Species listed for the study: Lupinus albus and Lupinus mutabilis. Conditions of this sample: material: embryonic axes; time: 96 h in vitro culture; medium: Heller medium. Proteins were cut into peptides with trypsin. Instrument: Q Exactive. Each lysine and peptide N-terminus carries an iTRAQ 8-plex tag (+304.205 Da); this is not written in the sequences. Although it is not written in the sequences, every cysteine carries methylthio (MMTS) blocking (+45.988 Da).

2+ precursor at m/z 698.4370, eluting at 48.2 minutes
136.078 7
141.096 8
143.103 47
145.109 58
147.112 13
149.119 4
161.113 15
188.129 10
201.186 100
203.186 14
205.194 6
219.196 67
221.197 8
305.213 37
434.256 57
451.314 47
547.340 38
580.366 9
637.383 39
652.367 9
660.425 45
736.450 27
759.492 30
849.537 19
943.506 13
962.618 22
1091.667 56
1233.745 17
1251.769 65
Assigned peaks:
b1	434.256
y1	451.314
b3	660.425
y3	637.383
b2	547.340
whole tag	305.213
b4	759.492
y4	736.450
y6	962.618
y5	849.537
y2	580.366
Candidate peptides:
1. EIIVGEK (35%)
2. ELLVGEK (30%)
3. ELIVGEK (30%)